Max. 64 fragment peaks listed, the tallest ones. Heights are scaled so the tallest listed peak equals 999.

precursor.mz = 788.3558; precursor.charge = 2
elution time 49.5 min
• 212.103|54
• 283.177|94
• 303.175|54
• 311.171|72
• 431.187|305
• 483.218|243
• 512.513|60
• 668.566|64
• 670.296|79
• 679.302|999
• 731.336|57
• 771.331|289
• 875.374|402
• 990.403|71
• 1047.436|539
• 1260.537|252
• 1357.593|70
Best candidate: FAPGGVGDSGP[Oxidation]GEEQR
Confidence: less likely, 35%
Measured neutral mass: 1574.697 Da
Labelled peaks: [(303.18, "y2 +QR"), (731.34, "y6"), (875.37, "y8 +SG"), (990.40, "y9 +D"), (1047.44, "y10 +G"), (1260.54, "y13 +GGV"), (1357.59, "y14 +P"), (679.30, "y14++"), (771.33, "y7-NH3"), (670.30, "y14-H2O++"), (212.10, "internal PGG"), (311.17, "internal PGGV"), (483.22, "internal PGGVGD")]

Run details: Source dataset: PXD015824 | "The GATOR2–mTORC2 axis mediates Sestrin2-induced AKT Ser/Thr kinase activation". The sample comes from Homo sapiens. Experimental condition: strain: HepG2; material: cell lysate; extract: anti-Flag pull-down; time: 24 h after adenovirus. Cleaved with trypsin. Instrument: Orbitrap Fusion (fragmentation by HCD).